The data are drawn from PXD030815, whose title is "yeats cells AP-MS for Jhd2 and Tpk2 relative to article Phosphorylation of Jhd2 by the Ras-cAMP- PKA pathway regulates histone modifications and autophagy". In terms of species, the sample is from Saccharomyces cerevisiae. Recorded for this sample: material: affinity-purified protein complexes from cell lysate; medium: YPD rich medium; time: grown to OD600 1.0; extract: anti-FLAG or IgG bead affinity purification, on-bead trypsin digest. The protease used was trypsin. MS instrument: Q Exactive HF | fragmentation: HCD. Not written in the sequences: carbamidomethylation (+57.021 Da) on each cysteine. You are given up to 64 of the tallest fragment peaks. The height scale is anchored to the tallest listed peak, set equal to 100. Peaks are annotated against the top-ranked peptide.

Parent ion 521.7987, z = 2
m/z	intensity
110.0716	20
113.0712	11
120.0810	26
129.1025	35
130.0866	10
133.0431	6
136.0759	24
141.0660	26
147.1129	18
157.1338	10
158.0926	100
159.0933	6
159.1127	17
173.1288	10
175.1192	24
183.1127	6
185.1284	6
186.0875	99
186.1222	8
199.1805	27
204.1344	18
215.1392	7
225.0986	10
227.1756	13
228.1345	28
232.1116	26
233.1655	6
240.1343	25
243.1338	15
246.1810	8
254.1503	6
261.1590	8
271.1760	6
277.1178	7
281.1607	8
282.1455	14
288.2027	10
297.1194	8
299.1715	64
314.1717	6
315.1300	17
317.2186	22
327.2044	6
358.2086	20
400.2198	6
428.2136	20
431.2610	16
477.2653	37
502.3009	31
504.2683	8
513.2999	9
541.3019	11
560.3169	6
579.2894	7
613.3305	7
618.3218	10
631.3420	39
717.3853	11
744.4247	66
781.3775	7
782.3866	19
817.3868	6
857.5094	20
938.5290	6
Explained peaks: y1-H2O at 129.10; y1-NH3 at 130.09; y1 at 147.11; int. AI-CO at 157.13; a2 at 158.09; int. AI at 185.13; b2 at 186.09; y2-H2O at 186.12; int. II-CO at 199.18; y2 at 204.13; int. IE-CO at 215.14; int. II at 227.18; int. NL at 228.13; int. IE at 243.13; a3 at 271.18; b3-H2O at 281.16; b3-NH3 at 282.15; int. EAN-H2O at 297.12; b3 at 299.17; int. IEA at 314.17; int. EAN at 315.13; y3 at 317.22; int. IEAN at 428.21; y4 at 431.26; y5 at 502.30; a5 at 513.30; b5 at 541.30; y6-H2O at 613.33; y6 at 631.34; y7 at 744.42; y8 at 857.51
Rank 1: NAIIEANLGK
Assignment confidence: 0.99
Other possibilities: nothing close
Elemental formula: C45H79N13O15; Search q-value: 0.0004; Termini: one end was not made by the enzyme